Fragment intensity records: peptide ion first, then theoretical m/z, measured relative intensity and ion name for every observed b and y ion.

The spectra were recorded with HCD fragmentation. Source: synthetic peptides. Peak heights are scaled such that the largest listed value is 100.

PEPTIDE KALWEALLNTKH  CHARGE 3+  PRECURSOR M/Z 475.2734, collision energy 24
156.077; 45.04 y1
200.139; 5.03 b2
250.135; 10.37 y4++
284.172; 7.60 y2
306.677; 42.26 y5++
313.223; 5.80 b3
314.676; 8.36 b5++
350.195; 14.86 b6++
363.219; 28.59 y6++
385.219; 16.61 y3
398.737; 26.49 y7++
406.737; 10.88 b7++
463.259; 10.23 y8++
499.262; 99.71 y4
520.300; 1.78 b9++
556.298; 24.52 y9++
570.824; 1.77 b10++
612.346; 96.92 y5
612.840; 44.65 y10++
628.345; 38.92 b5
634.872; 3.20 b11++
648.359; 76.07 y11++
699.382; 100.00 b6
725.430; 25.63 y6
796.468; 16.52 y7
812.466; 67.92 b7
925.551; 10.63 b8
1039.594; 2.23 b9
1140.641; 4.15 b10

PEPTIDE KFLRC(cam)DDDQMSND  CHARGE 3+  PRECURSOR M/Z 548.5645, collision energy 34
134.045; 39.99 y1
248.088; 28.05 y2
276.171; 3.42 b2
335.120; 6.25 y3
389.255; 1.53 b3
410.710; 4.27 b6++
468.224; 11.96 b7++
525.737; 71.88 b8++
545.356; 4.01 b4
589.767; 100.00 b9++
655.287; 16.13 b10++
698.803; 4.95 b11++
820.413; 3.90 b6
935.440; 5.57 b7
1050.467; 25.68 b8
1178.526; 10.64 b9

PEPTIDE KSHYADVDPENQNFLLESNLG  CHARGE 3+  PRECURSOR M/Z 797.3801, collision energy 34
189.123; 43.95 y2
216.134; 6.65 b2
294.150; 2.88 b5++
351.664; 10.03 b6++
353.193; 12.60 b3
401.198; 5.07 b7++
458.712; 28.52 b8++
507.238; 10.57 b9++
516.257; 16.28 b4
571.759; 6.54 b10++
587.294; 17.25 b5
628.781; 10.74 b11++
692.810; 26.76 b12++
702.321; 33.91 b6
749.831; 52.05 b13++
801.389; 34.99 b7
823.366; 59.86 b14++
879.908; 36.74 b15++
916.416; 100.00 b8
936.450; 14.83 b16++
1142.511; 12.23 b10
1256.554; 5.82 b11

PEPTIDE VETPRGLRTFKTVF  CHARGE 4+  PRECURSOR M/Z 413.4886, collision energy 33
166.086; 100.00 y1
229.118; 10.14 b2
265.155; 12.63 y2
408.912; 1.43 y10+++
429.251; 1.34 b11+++
441.263; 3.68 y11+++
455.267; 1.46 b8++
462.933; 9.45 b12+++
474.945; 16.04 y12+++
517.960; 41.99 y13+++
534.814; 1.31 y9++
641.366; 1.14 y5
643.372; 7.37 b11++
661.391; 5.92 y11++
693.896; 20.07 b12++

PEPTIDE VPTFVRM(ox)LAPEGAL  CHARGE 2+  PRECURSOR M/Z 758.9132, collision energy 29
132.102; 10.33 y1
197.128; 9.48 b2
203.139; 7.67 y2
260.160; 4.29 y3
298.176; 5.43 b3
389.203; 2.34 y4
424.228; 1.15 b7++
445.245; 5.94 b4
480.770; 4.44 b8++
486.256; 100.00 y5
487.260; 11.60 y9++
516.289; 16.11 b9++
544.313; 2.48 b5
557.293; 13.37 y6
564.815; 2.71 b10++
629.337; 8.68 b11++
657.847; 19.34 b12++
670.377; 1.22 y7
693.366; 13.20 b13++
700.414; 3.34 b6
709.379; 9.03 y13++
847.449; 1.93 b7
960.534; 14.45 b8
973.514; 5.83 y9
1031.571; 96.58 b9
1072.582; 4.76 y10
1219.650; 5.34 y11
1257.666; 9.42 b11
1314.688; 6.07 b12
1320.698; 10.10 y12
1385.725; 3.38 b13
1417.751; 2.59 y13

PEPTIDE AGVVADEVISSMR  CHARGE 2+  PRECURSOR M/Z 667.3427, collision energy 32
129.066; 2.11 b2
175.119; 12.50 y1
228.134; 67.63 b3
306.159; 2.73 y2
327.203; 13.94 b4
393.191; 8.31 y3
398.240; 5.93 b5
480.223; 27.15 y4
504.245; 6.02 y9++
513.267; 2.54 b6
553.779; 1.21 y10++
593.308; 33.79 y5
642.309; 4.32 b7
692.376; 23.67 y6
741.378; 2.55 b8
821.419; 28.15 y7
854.462; 0.73 b9
936.445; 62.70 y8
941.494; 0.88 b10
1007.483; 100.00 y9
1106.551; 33.57 y10

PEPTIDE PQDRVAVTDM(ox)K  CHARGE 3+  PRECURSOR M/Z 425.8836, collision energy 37
147.113; 85.11 y1
226.119; 25.15 b2
249.127; 52.20 b4++
294.148; 100.00 y2
298.661; 26.95 b5++
334.180; 84.28 b6++
341.146; 9.20 b3
383.714; 24.32 b7++
409.175; 7.90 y3
468.253; 1.59 y8++
491.751; 13.62 b9++
497.247; 30.13 b4
510.223; 18.13 y4
525.766; 2.68 y9++
589.795; 1.87 y10++
596.315; 20.06 b5
609.291; 1.99 y5
667.352; 89.26 b6
766.421; 32.10 b7
982.495; 20.89 b9

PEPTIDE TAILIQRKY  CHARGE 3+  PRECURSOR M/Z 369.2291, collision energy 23
173.092; 20.58 b2
182.081; 1.30 y1
233.642; 0.07 y3++
286.176; 1.79 b3
297.672; 0.72 y4++
310.176; 0.66 y2
354.214; 11.83 y5++
399.260; 0.63 b4
410.756; 39.58 y6++
462.803; 0.28 b8++
466.277; 1.85 y3
467.298; 100.00 y7++
502.816; 46.83 y8++
512.344; 0.09 b5
594.336; 7.46 y4
707.420; 11.75 y5
820.504; 4.80 y6

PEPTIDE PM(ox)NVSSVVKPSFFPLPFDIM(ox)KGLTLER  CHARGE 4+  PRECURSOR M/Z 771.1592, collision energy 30
175.119; 32.59 y1
245.095; 49.19 b2
304.162; 4.79 y2
359.138; 26.44 b3
408.751; 10.22 y7++
458.207; 53.03 b4
482.268; 18.58 y8++
518.293; 13.16 y4
528.281; 12.37 b10++
538.810; 29.52 y9++
545.239; 13.88 b5
549.304; 10.69 y14+++
596.324; 7.82 y10++
598.327; 5.11 y15+++
631.377; 6.63 y5
632.271; 13.46 b6
645.332; 12.87 b12++
688.399; 60.45 y6
708.711; 37.38 y18+++
718.384; 91.41 y12++
731.339; 27.66 b7
751.410; 39.18 y19+++
767.392; 52.10 b14++
784.433; 13.26 y20+++
816.494; 23.80 y7
817.455; 15.59 y21+++
823.453; 100.00 y14++
830.408; 59.47 b8
875.477; 37.79 y23+++
896.987; 24.37 y15++
908.500; 20.83 y24+++
946.514; 15.64 y25+++
958.503; 19.35 b9
963.529; 20.32 y8
970.521; 19.81 y16++
995.526; 13.02 y26+++
1003.508; 13.90 b18++
1062.564; 87.70 y18++
1126.611; 10.61 y19++
1435.761; 13.71 y12

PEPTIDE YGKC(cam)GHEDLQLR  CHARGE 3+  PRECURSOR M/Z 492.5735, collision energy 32
175.119; 12.73 y1
208.634; 0.29 y3++
221.092; 8.07 b2
265.176; 0.44 y4++
288.203; 7.86 y2
349.187; 0.79 b3
352.153; 9.47 b6++
416.262; 13.43 y3
416.674; 5.25 b7++
455.741; 18.21 y7++
474.187; 10.13 b8++
484.251; 8.54 y8++
509.218; 1.59 b4
529.346; 31.32 y4
530.729; 2.05 b9++
564.267; 59.28 y9++
566.239; 1.24 b5
594.759; 2.13 b10++
628.314; 24.84 y10++
644.373; 35.18 y5
656.825; 100.00 y11++
703.298; 2.98 b6
773.415; 34.64 y6
832.341; 0.28 b7
910.474; 7.01 y7
947.368; 0.48 b8
967.496; 13.59 y8
1060.452; 0.46 b9
1127.526; 7.20 y9

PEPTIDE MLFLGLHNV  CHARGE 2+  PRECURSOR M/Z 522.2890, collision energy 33
232.129; 5.28 y2
245.132; 95.46 b2
369.188; 88.53 y3
392.200; 28.00 b3
400.227; 5.11 y7++
482.272; 9.42 y4
539.294; 64.75 y5
652.378; 58.94 y6
799.446; 100.00 y7
912.530; 26.34 y8

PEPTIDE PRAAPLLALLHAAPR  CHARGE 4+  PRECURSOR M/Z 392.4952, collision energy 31
163.103; 0.95 b3++
175.119; 3.66 y1
198.621; 15.80 b4++
247.148; 51.27 b5++
254.161; 5.14 b2
272.172; 6.45 y2
276.156; 54.69 y5++
303.690; 3.34 b6++
325.198; 6.48 b3
332.698; 24.30 y6++
343.209; 13.11 y3
389.240; 18.86 y7++
391.249; 3.17 y11+++
396.235; 100.00 b4
414.246; 51.95 y4
424.759; 44.75 y8++
481.301; 29.76 y9++
493.288; 4.93 b5
537.843; 4.86 y10++
551.305; 54.93 y5
606.372; 50.63 b6
664.389; 23.83 y6
719.456; 2.15 b7
777.473; 10.25 y7
790.493; 1.19 b8
848.510; 6.60 y8
961.594; 1.26 y9

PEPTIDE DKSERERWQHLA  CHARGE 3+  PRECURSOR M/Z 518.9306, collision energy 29
166.084; 1.73 b3++
203.139; 13.37 y2
244.129; 1.16 b2
340.198; 1.71 y3
451.228; 2.44 b7++
544.268; 1.21 b8++
548.294; 2.44 y8++
608.297; 10.78 b9++
656.331; 10.99 y10++
676.826; 100.00 b10++
733.368; 2.04 b11++